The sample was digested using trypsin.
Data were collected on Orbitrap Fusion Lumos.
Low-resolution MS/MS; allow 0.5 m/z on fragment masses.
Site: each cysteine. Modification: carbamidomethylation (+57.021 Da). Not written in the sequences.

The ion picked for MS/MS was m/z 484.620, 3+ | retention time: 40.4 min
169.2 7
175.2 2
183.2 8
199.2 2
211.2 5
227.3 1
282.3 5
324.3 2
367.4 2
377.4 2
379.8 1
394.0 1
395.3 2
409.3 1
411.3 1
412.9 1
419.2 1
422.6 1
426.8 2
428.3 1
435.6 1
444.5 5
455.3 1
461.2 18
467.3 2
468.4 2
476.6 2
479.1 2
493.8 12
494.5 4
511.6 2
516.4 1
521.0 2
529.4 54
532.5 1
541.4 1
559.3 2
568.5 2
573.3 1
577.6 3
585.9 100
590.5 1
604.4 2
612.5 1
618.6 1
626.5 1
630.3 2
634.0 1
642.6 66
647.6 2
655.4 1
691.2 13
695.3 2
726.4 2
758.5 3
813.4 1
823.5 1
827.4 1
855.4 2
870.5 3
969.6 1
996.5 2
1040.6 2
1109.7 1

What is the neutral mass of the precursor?
That works out to 1450.838 Da: (m/z − 1.00728) × 3.

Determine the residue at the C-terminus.
Arginine, written R.

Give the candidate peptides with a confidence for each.
APIIAVTRNAQAAR
Assignment confidence: 0.99

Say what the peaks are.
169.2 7 b2+
175.2 2 ?
183.2 8 ?
199.2 2 ?
211.2 5 ?
227.3 1 ?
282.3 5 b3+
324.3 2 ?
367.4 2 a4+
377.4 2 b4-H2O+
379.8 1 ?
394.0 1 ?
395.3 2 b4+
409.3 1 ?
411.3 1 ?
412.9 1 ?
419.2 1 ?
422.6 1 ?
426.8 2 ?
428.3 1 ?
435.6 1 ?
444.5 5 y8++
455.3 1 ?
461.2 18 y13+++
467.3 2 ?
468.4 2 ?
476.6 2 ?
479.1 2 ?
493.8 12 y9++
494.5 4 ?
511.6 2 ?
516.4 1 ?
521.0 2 ?
529.4 54 y10++
532.5 1 ?
541.4 1 ?
559.3 2 ?
568.5 2 ?
573.3 1 ?
577.6 3 ?
585.9 100 y11++
590.5 1 ?
604.4 2 ?
612.5 1 ?
618.6 1 ?
626.5 1 ?
630.3 2 y6+
634.0 1 ?
642.6 66 y12++
647.6 2 ?
655.4 1 ?
691.2 13 y13++
695.3 2 ?
726.4 2 ?
758.5 3 ?
813.4 1 ?
823.5 1 ?
827.4 1 ?
855.4 2 ?
870.5 3 y8-NH3+
969.6 1 ?
996.5 2 ?
1040.6 2 y10-NH3+
1109.7 1 ?

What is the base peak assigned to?
The peak at m/z 585.9 is assigned to y11++, which represents the last 11 residues (IAVTRNAQAAR), charge 2+.

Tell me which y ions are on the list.
y6, y8, y9, y10, y11, y12 and y13.